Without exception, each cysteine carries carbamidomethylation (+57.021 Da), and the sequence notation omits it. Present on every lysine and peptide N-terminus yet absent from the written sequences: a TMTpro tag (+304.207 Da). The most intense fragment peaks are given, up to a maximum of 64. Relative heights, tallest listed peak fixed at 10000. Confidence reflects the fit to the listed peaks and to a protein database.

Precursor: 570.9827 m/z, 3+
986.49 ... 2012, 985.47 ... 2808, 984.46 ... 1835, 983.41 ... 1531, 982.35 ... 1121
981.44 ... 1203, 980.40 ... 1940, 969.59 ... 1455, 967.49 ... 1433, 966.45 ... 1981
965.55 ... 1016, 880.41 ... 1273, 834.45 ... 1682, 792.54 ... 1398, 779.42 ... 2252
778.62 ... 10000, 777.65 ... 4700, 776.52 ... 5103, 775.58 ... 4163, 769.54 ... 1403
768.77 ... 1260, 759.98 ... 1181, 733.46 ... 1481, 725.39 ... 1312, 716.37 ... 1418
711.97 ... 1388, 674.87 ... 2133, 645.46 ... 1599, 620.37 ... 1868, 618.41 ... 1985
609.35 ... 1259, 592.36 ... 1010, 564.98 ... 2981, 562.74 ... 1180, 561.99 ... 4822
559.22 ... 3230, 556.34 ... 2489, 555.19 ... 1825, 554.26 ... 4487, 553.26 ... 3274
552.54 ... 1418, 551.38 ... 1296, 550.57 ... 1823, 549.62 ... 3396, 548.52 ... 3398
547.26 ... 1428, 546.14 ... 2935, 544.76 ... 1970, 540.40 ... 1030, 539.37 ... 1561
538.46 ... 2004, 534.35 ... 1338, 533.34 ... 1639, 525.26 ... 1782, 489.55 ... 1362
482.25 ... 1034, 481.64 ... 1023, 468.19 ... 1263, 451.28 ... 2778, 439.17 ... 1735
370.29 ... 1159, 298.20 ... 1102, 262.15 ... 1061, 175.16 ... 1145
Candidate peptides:
* RSEAETLSGLTSR (prob. 99%)
Modifications: only the fixed ones; Elemental formula: C64[13C]7H124N20[15N]2O26; Error: +1.8 ppm; Matched intensity: 14%; Bond coverage: 10 of 12; From protein: Retinitis pigmentosa 1-like 1 protein (RP1L1, Q8IWN7); Residues: 235-247; Organism: Homo sapiens
Matched peaks: 175.16 y1+; 262.15 y2+; 533.34 y5+; 620.37 y6+; 733.46 y7+; 834.45 y8+; 482.25 y9++; 548.52 b2+; 618.41 b9++; 674.87 b10++; 725.39 b11++

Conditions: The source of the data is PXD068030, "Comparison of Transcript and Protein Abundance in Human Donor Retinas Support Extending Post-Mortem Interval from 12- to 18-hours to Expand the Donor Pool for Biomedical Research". Material from Homo sapiens was analysed. Sample conditions: material: retina (macular punch inferior to fovea); mixed in multiplex: post-mortem interval 12 h and 18 h, 7 donors; fraction: high pH fraction 20% acetonitrile. Digestion protease: trypsin. Instrument and fragmentation method: Orbitrap Eclipse, CID. Fragment m/z values are accurate only to about 0.5.